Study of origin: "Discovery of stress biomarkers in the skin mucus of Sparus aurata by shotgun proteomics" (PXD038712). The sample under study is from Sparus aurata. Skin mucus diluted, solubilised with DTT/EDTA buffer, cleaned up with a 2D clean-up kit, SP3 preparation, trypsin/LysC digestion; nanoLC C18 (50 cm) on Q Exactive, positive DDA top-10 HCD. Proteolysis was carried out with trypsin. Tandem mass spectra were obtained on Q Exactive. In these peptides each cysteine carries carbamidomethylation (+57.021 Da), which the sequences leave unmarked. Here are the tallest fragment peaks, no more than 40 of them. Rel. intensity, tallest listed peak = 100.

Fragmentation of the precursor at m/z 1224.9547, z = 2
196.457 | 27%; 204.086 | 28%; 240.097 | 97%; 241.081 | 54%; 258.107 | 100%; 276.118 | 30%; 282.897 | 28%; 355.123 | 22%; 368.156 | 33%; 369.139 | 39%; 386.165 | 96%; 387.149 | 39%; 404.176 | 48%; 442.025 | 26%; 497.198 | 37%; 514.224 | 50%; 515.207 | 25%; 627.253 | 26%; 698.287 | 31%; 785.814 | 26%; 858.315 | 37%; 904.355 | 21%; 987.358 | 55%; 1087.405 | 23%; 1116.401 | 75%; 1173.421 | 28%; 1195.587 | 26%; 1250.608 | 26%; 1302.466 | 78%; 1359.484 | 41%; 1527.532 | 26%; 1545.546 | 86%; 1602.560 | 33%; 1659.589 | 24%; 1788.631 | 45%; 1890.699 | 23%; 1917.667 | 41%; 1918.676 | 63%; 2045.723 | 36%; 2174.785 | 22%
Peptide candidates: {"WTSDHACEEGEGGEGGEEQQEQ": "99%"}
Calculated mass: 2447.9044 Da
Precursor error: -3.9 ppm
Backbone bonds with an ion: 15 of 21
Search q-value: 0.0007
From protein: 14-3-3 domain-containing protein (ywhaq, A0A671YNB7)
Residues: 246-267
Species: Sparus aurata
Neutral mass: 2447.895 Da
Termini: one end was not made by the enzyme
Assigned peaks: 258.107 y2-H2O, 276.118 y2, 386.165 y3-H2O, 387.149 y3-NH3, 404.176 y3, 514.224 y4-H2O, 515.207 y4-NH3, 627.253 b5, 698.287 b6, 858.315 b7, 904.355 y8, 987.358 b8, 1087.405 b20(2+), 1116.401 b9, 1173.421 b10, 1302.466 b11, 1359.484 b12, 1527.532 b14-H2O, 1545.546 b14, 1602.560 b15, 1659.589 b16, 1788.631 b17, 1917.667 b18, 1918.676 b18 isotope, 2045.723 b19